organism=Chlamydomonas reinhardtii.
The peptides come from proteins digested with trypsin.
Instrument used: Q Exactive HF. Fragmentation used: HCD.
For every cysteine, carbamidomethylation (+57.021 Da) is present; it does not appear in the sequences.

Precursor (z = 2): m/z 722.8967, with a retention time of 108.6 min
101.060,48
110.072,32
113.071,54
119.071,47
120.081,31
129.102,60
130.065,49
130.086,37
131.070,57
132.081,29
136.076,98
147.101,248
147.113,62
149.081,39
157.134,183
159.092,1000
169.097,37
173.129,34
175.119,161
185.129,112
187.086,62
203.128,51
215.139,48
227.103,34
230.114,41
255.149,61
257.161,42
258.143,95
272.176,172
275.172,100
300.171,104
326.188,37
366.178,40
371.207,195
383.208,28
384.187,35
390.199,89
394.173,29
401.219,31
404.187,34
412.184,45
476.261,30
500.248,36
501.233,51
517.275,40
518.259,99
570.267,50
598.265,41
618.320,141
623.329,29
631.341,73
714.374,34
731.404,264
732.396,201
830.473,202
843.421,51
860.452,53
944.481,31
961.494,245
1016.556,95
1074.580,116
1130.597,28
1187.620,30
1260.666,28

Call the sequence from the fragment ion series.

With m/z 722.8967 and charge 2+, the precursor has a neutral mass of 1443.779 Da.

In the y series, reading runs from the C-terminus and begins at water plus a proton (19.018):
y1 147.113: +128.095 = K
y2 275.172: +128.059 = Q
y3 390.199: +115.027 = D
y4 518.259: +128.060 = Q
y5 631.341: +113.082 = L/I
y6 732.396: +101.055 = T
y7 860.452: +128.056 = Q
y8 961.494: +101.042 = T
y9 1074.580: +113.086 = L/I
y10 1260.666: +186.086 = W
Step from the final y ion to the whole peptide (MH+): 184.12 = a gap that could be A + L/I

Stepping through the b ions from the N-terminus, beginning from a proton (1.007):
b2 185.129: +184.122 = a gap that could be A + L/I
b3 371.207: +186.078 = W

Combined: [gap 184.122]WLTQTLQDQK. These steps give only the mass of each gap. Mass does not tell L from I, so L stands for either.

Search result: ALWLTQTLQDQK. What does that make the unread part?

AL accounts for the 184.122 gap (calc. 184.121).
Calculated mass 1443.772 Da; observed 1443.779 Da.

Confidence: 99%
Assignments:
  159.092 imm W
  961.494 y(8)+
  732.396 y(6)+
  371.207 b(3)+
  157.134 a(2)+
  272.176 int LW-CO
  1074.580 y(9)+
  185.129 b(2)+
  300.171 int LW
  275.172 y(2)+
  518.259 y(4)+
  258.143 y(2)-NH3+
  390.199 y(3)+
  631.341 y(5)+
  147.113 y(1)+
  129.102 y(1)-H2O+
  860.452 y(7)+
  843.421 y(7)-NH3+
  501.233 y(4)-NH3+
  215.139 int LT
  257.161 y(2)-H2O+
  230.114 int TQ
  130.086 y(1)-NH3+
  500.248 y(4)-H2O+
  714.374 prec-NH3++
  401.219 int WLT
  944.481 y(8)-NH3+
  1260.666 y(10)+
  383.208 int WLT-H2O
Probably co-isolated: VGTGNWVITLNDR, charge 2, m/z 722.88; its peaks: y(1)+ 175.119, y(3)+ 404.187, y(4)+ 517.275, y(5)+ 618.320, y(6)+ 731.404, y(7)+ 830.473, y(8)+ 1016.556, y(9)+ 1130.597, y(10)+ 1187.620